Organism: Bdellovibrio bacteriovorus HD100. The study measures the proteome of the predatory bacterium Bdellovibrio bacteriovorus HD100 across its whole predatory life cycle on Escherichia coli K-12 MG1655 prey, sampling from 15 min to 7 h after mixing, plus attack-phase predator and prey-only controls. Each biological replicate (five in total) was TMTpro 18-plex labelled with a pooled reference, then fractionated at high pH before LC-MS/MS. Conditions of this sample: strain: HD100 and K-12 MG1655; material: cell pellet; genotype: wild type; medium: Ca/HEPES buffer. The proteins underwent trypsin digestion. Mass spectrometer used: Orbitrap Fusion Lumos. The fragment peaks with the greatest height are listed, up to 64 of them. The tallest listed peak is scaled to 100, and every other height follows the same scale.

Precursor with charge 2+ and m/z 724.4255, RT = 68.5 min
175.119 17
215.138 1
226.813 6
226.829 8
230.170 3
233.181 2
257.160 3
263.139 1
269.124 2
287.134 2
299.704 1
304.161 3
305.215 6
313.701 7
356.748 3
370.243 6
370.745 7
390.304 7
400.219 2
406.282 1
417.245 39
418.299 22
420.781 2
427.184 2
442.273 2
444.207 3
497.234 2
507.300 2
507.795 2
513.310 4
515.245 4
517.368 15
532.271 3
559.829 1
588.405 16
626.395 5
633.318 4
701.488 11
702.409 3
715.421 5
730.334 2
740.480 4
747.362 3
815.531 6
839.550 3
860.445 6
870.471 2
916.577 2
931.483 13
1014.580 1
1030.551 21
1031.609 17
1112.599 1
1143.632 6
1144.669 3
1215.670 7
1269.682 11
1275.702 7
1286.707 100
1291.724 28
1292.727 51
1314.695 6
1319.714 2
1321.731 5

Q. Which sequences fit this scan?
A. [+304.2071]-LVALNTDIER
Estimated probability: 0.99
Close rivals: n/a

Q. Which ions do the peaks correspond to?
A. 417.25: y3; 418.30: b1; 1030.55: y9; 1031.61: b7; 175.12: y1; 588.41: b3; 517.37: b2; 931.48: y8; 701.49: b4; 390.30: a1; 305.22: cleaved tag; 815.53: b5; 860.45: y7; 715.42: p-H2O^2; 515.25: y4-NH3; 633.32: y5; 747.36: y6; 532.27: y4; 444.21: LNTD internal; 304.16: y2; 730.33: y6-NH3; 287.13: y2-NH3; 400.22: y3-NH3; 916.58: b6; 1014.58: b7-NH3

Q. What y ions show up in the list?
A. y1, y2, y3, y4, y5, y6, y7, y8 and y9.